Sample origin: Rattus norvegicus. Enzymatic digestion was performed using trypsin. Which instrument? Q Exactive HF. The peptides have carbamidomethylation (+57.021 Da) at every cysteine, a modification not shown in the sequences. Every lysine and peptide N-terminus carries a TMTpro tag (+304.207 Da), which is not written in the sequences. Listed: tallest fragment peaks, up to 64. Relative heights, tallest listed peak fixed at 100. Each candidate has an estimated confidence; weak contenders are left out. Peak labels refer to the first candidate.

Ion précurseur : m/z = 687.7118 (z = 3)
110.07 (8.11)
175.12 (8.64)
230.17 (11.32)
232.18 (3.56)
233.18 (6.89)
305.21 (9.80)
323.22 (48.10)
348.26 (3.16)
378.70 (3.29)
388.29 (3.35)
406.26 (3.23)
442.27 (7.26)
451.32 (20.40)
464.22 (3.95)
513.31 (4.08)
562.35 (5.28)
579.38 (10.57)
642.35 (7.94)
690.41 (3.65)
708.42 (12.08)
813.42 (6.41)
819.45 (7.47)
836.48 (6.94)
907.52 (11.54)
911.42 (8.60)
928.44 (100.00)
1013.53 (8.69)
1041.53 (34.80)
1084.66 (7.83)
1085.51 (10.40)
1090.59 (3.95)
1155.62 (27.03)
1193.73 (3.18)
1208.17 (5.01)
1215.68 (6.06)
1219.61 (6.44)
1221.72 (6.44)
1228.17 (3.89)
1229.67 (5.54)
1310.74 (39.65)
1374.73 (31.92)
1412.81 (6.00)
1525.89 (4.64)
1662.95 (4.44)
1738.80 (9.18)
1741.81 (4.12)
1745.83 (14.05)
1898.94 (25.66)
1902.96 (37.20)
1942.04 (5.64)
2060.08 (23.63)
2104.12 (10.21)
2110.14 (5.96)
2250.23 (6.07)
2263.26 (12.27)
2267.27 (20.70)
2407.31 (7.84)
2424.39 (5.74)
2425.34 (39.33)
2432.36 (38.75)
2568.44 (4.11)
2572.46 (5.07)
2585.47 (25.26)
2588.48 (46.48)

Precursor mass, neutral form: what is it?
Result 2060.114 Da; calc: (m/z − 1.00728) × 3.

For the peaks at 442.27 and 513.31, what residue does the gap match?
It works out to 71.04, which fits alanine (A) (residue mass 71.04).

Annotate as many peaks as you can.
110.07 [immonium H]; 305.21 [tag ion]; 378.70 [b4++]; 442.27 [b1]; 451.32 [y1]; 513.31 [b2]; 562.35 [y2-NH3]; 579.38 [y2]; 642.35 [b3]; 690.41 [y3-H2O]; 708.42 [y3]; 813.42 [b5]; 819.45 [y4-NH3]; 836.48 [y4]; 907.52 [y5]; 911.42 [b6-NH3]; 928.44 [b6]; 1013.53 [a7]; 1041.53 [b7]

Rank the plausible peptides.
HAENGDLIAQEQK (99%)

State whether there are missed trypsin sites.
None were missed.

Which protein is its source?
Dihydropyrimidinase-related protein 1 (Crmp1, Q62950), residues 198 to 210.

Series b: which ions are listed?
b1, b2, b3, b4, b5, b6 and b7.